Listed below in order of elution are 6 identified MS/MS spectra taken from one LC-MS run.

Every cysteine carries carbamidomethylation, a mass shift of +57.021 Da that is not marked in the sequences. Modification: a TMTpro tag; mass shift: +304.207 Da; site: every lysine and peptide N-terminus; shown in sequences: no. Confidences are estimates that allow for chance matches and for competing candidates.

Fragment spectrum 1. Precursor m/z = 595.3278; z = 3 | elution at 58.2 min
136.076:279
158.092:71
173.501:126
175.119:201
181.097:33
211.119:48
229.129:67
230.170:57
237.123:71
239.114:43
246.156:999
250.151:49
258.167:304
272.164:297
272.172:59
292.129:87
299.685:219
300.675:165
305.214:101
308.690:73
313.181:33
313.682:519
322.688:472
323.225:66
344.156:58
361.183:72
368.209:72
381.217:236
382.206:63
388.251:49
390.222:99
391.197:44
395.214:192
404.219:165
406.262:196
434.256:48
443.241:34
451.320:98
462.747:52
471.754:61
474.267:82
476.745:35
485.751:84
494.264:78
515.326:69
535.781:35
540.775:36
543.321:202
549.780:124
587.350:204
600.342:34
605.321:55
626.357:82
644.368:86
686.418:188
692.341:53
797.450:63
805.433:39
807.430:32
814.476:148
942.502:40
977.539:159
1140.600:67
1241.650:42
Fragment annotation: 175.119 (y1 +R), 246.156 (y2 +A), 361.183 (y3 +D), 181.097 (y3 2+), 474.267 (y4 +I), 587.350 (y5 +L), 686.418 (y6 +V), 814.476 (y7 +Q), 977.539 (y8 +Y), 1140.600 (y9 +Y), 1241.650 (y10 +T), 406.262 (b1 +T), 543.321 (b2 +H), 272.164 (b2 2+), 644.368 (b3 +T), 322.688 (b3 2+), 807.430 (b4 +Y), 404.219 (b4 2+), 485.751 (b5 2+ +Y), 549.780 (b6 2+ +Q), 805.433 (b11 2+), 158.092 (y1-NH3), 229.129 (y2-NH3), 344.156 (y3-NH3), 797.450 (y7-NH3), 626.357 (b3-H2O), 313.682 (b3-H2O 2+), 395.214 (b4-H2O 2+), 476.745 (b5-H2O 2+), 540.775 (b6-H2O 2+), 515.326 (a2), 211.119 (internal HT-CO), 239.114 (internal HT), 292.129 (internal YQ), 391.197 (internal YQV), 136.076 (immonium Y), 305.214 (whole tag)
Proposed peptide: THTYYQVLIDAR, secure, 99%
Protein match: DNA polymerase delta interacting protein 2 (Poldip2, A0A8I6A984); Location: 159-170; Measured neutral mass: 1782.962 Da; Order not shown by the fragments: none

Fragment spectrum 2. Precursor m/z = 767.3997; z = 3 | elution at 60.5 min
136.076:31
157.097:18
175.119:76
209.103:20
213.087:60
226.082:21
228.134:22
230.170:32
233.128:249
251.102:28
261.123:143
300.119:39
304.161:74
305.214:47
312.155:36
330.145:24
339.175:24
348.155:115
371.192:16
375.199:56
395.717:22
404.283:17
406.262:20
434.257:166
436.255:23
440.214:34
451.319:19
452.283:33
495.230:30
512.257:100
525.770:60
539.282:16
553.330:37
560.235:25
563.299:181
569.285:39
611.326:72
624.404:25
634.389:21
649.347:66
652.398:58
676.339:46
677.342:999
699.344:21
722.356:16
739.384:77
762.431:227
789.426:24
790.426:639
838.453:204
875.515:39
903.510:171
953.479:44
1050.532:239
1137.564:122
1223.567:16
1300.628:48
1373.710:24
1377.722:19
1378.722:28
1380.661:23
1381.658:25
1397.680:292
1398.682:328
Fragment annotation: 175.119 (y1 +R), 304.161 (y2 +E), 375.199 (y3 +A), 512.257 (y4 +H), 611.326 (y5 +V), 739.384 (y6 +Q), 838.453 (y7 +V), 953.479 (y8 +D), 1050.532 (y9 +P), 525.770 (y9 2+), 1137.564 (y10 +S), 569.285 (y10 2+), 1300.628 (y11 +Y), 1397.680 (y12 +P), 699.344 (y12 2+), 434.257 (b1 +E), 563.299 (b2 +E), 677.342 (b3 +N), 790.426 (b4 +L), 903.510 (b5 +I), 495.230 (y4-NH3), 722.356 (y6-NH3), 1380.661 (y12-NH3), 406.262 (a1), 649.347 (a3), 762.431 (a4), 875.515 (a5), 209.103 (internal HA), 213.087 (internal PD), 228.134 (internal NL), 233.128 (internal PY-CO), 251.102 (internal YS), 261.123 (internal PY), 300.119 (internal SPD), 312.155 (internal PDV), 330.145 (internal PYS-H2O), 348.155 (internal PYS), 440.214 (internal PDVQ), 539.282 (internal PDVQV), 560.235 (internal PYSPD), 676.339 (internal PDVQVH), 136.076 (immonium Y), 305.214 (whole tag), 1381.658 (y12-NH3 M+1), 1398.682 (y12 M+1)
Proposed peptide: EENLIPYSPDVQVHAER, secure, 99%
Protein match: ER membrane protein complex subunit 1 (Emc1, A0A8I5ZYA8); Location: 895-911; Measured neutral mass: 2299.177 Da; Order not shown by the fragments: none

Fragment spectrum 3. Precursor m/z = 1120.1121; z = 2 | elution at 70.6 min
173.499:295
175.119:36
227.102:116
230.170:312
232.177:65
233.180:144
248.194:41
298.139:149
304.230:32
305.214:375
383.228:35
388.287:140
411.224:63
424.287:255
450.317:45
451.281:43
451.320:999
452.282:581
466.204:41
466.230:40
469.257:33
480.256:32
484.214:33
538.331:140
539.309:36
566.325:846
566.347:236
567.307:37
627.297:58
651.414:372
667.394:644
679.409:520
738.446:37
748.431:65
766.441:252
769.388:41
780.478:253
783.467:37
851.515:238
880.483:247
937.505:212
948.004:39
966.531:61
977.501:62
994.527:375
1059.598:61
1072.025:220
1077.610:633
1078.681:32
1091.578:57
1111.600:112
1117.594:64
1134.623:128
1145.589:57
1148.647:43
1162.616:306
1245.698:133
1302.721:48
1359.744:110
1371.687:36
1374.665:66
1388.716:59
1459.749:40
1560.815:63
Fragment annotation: 451.320 (y1 +K), 566.347 (y2 +D), 667.394 (y3 +T), 780.478 (y4 +I), 851.515 (y5 +A), 1077.610 (y7 +PE), 1148.647 (y8 +A), 1245.698 (y9 +P), 1302.721 (y10 +G), 1359.744 (y11 +G), 1560.815 (y13 +SN), 452.282 (b1 +F), 566.325 (b2 +N), 679.409 (b3 +I), 766.441 (b4 +S), 880.483 (b5 +N), 937.505 (b6 +G), 994.527 (b7 +G), 1091.578 (b8 +P), 1162.616 (b9 +A), 1388.716 (b11 +PE), 1459.749 (b12 +A), 1059.598 (y7-H2O), 748.431 (b4-H2O), 977.501 (b7-NH3), 1145.589 (b9-NH3), 1371.687 (b11-NH3), 424.287 (a1), 538.331 (a2), 651.414 (a3), 738.446 (a4), 966.531 (a7), 1134.623 (a9), 1111.600 (parent-NH3 2+), 227.102 (internal PE), 298.139 (internal APE), 411.224 (internal PEAI), 466.230 (internal PAPEA), 627.297 (internal PEAITD), 305.214 (whole tag)
Proposed peptide: FNISNGGPAPEAITDK, secure, 99%
Protein match: Phosphoglucomutase-1 (Pgm1, P38652); Location: 131-146; Measured neutral mass: 2238.210 Da; Order not shown by the fragments: P10-E11

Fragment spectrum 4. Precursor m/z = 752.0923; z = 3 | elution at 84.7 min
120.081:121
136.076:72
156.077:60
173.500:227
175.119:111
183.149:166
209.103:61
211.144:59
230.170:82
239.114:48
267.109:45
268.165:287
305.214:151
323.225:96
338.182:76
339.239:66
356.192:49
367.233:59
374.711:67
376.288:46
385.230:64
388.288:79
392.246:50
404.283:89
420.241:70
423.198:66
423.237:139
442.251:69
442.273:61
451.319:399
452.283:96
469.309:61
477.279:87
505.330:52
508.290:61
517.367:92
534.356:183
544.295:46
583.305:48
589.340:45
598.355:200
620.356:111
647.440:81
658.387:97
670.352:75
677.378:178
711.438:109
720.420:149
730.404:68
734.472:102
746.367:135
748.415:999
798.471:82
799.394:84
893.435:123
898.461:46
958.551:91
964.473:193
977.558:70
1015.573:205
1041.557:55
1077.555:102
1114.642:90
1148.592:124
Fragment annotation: 451.319 (y1 +K), 598.355 (y2 +M(ox)), 711.438 (y3 +L), 798.471 (y4 +S), 1041.557 (y6 +DQ), 392.246 (b1 +S), 505.330 (b2 +L), 620.356 (b3 +D), 677.378 (b4 +G), 748.415 (b5 +A), 958.551 (b7 +PI), 1015.573 (b8 +G), 1114.642 (b9 +V), 534.356 (y2-CH4SO), 647.440 (y3-CH4SO), 734.472 (y4-CH4SO), 977.558 (y6-CH4SO), 730.404 (b5-H2O), 720.420 (a5), 268.165 (internal PIG), 367.233 (internal PIGV), 305.214 (whole tag)
Proposed peptide: SLDGAPIGVVDQSLM(ox)K, secure, 99%
Protein match: Erythrocyte membrane protein band 4.1-like 2 (Epb41l2, A0A0G2K162); Location: 545-560; Measured neutral mass: 2253.255 Da; Order not shown by the fragments: P6-I7, D11-Q12

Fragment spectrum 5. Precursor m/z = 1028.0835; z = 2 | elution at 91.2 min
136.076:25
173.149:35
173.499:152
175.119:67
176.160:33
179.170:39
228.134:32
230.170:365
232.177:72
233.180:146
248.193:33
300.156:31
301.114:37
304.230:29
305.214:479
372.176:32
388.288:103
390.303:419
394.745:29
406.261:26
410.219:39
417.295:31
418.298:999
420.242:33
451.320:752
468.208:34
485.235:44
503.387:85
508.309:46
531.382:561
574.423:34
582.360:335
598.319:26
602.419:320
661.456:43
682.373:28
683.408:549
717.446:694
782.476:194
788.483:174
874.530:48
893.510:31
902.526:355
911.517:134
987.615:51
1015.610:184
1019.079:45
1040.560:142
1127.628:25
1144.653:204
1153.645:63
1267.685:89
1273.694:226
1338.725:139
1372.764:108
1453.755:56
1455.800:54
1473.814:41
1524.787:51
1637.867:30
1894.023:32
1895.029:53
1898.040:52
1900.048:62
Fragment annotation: 451.320 (y1 +K), 582.360 (y2 +M), 683.408 (y3 +T), 782.476 (y4 +V), 911.517 (y5 +E), 1040.560 (y6 +E), 1153.645 (y7 +L), 1267.685 (y8 +N), 1338.725 (y9 +A), 1453.755 (y10 +D), 1524.787 (y11 +A), 1637.867 (y12 +L), 418.298 (b1 +L), 531.382 (b2 +L), 602.419 (b3 +A), 717.446 (b4 +D), 788.483 (b5 +A), 902.526 (b6 +N), 1015.610 (b7 +L), 1144.653 (b8 +E), 1273.694 (b9 +E), 1372.764 (b10 +V), 1473.814 (b11 +T), 893.510 (y5-H2O), 1127.628 (b8-NH3), 1455.800 (b11-H2O), 390.303 (a1), 503.387 (a2), 574.423 (a3), 874.530 (a6), 987.615 (a7), 1019.079 (parent-H2O 2+), 228.134 (internal NL), 300.156 (internal LAD), 301.114 (internal DAN), 372.176 (internal LEE), 305.214 (whole tag)
Proposed peptide: LLADANLEEVTMK, secure, 99%
Protein match: Protein DEK (Dek, Q6AXS3); Location: 335-347; Measured neutral mass: 2054.152 Da; Order not shown by the fragments: none

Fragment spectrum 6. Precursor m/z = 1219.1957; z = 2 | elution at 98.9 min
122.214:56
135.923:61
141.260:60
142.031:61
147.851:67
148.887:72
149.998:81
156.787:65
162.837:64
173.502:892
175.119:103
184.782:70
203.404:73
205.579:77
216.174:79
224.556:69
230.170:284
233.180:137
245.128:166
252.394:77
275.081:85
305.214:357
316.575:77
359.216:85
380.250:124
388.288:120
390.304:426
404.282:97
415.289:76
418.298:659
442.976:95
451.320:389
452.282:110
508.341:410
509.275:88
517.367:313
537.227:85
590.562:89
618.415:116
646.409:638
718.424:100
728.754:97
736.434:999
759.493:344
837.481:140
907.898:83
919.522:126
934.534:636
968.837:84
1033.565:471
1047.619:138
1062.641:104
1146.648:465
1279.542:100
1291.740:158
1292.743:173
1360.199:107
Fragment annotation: 451.320 (y1 +K), 508.341 (y2 +G), 736.434 (y4 +PM), 837.481 (y5 +T), 934.534 (y6 +P), 1047.619 (y7 +L), 1291.740 (y9 +PF), 418.298 (b1 +L), 517.367 (b2 +V), 646.409 (b3 +E), 759.493 (b4 +L), 919.522 (b5 +C), 1033.565 (b6 +N), 1146.648 (b7 +L), 718.424 (y4-H2O), 390.304 (a1), 618.415 (a3), 245.128 (internal PF), 275.081 (internal CN), 305.214 (whole tag), 1292.743 (y9 M+1)
Proposed peptide: LVELCNLPFLPTPMGK, secure, 99%
Protein match: 2-hydroxyacyl-CoA lyase 1 (Hacl1, Q8CHM7); Location: 239-254; Measured neutral mass: 2436.377 Da; Order not shown by the fragments: P8-F9, P13-M14

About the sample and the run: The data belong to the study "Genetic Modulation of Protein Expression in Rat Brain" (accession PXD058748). Sampled organism(s): Rattus norvegicus. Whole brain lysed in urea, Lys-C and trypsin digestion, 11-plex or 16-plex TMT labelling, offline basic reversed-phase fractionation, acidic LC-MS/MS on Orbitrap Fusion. Sample details: material: whole brain. Digest: trypsin. Mass spectrometer Orbitrap Fusion, fragmentation HCD.